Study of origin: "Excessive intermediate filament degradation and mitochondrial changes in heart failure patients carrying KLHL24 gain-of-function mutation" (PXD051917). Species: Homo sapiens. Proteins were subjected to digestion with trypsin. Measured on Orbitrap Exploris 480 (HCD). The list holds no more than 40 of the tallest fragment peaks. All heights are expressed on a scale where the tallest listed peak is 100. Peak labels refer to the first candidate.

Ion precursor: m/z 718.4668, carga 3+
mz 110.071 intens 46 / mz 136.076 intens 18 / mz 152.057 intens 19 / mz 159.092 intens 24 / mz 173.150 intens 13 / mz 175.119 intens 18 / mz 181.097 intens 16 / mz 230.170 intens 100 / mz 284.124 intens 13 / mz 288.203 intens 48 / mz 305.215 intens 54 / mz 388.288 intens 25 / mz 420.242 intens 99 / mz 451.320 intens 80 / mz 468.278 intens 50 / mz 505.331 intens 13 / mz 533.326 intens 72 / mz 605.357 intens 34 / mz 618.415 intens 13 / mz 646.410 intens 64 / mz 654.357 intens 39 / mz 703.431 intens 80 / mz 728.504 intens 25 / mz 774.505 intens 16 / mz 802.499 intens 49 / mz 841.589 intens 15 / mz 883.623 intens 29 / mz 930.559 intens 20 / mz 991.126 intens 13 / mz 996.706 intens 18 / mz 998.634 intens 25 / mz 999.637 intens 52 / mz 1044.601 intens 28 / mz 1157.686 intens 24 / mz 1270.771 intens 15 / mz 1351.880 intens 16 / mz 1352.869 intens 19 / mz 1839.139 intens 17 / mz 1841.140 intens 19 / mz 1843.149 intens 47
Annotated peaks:
mz,ion
451.320,y1
883.623,y2
996.706,y3
1351.880,y6
420.242,b1
533.326,b2
646.410,b3
703.431,b4
802.499,b5
930.559,b6
1044.601,b7
1157.686,b8
1270.771,b9
505.331,a2
618.415,a3
774.505,a5
305.215,intact tag
Plausible peptides:
- (+304.21)-DLIGVQNLLK(+304.21)K(+304.21) (confidence 99%)
Modifications: a TMTpro tag on the N-terminus, a TMTpro tag on K10 and a TMTpro tag on K11 | Monoisotopic mass: 2152.3765 Da | Precursor error: +1.0 ppm | Intensity explained: 50% | Bonds covered: 10 of 10 | Taxon: Homo sapiens | Observed mass: 2152.379 Da | Order taken from the database: none